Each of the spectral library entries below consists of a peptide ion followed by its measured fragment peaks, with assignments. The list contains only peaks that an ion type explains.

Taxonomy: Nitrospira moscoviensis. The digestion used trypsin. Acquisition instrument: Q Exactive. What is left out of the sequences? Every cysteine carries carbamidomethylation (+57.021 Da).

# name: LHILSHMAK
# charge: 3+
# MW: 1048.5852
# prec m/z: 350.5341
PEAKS
74.061, 3.5 (y1^2)
84.081, 36.5 (immonium K-NH3)
86.097, 100.0 (immonium L/I)
104.053, 14.8 (immonium M)
110.071, 90.7 (immonium H)
129.102, 22.7 (y1-H2O)
130.085, 14.7 (y1-NH3)
147.112, 14.9 (y1)
200.139, 3.0 (y2-H2O)
218.150, 9.7 (y2)
223.154, 20.7 (a2)
225.098, 6.3 (int(SH))
243.628, 4.2 (y4^2)
251.149, 30.8 (b2)
269.106, 4.8 (int(HM))
312.840, 11.3 (y8^3)
338.180, 3.9 (int(LSH))
356.136, 4.3 (int(SHM))
364.233, 7.8 (b3)
451.266, 3.0 (int(HILS))
573.275, 6.1 (y5)
686.359, 7.2 (y6)
//
Match confidence: 99%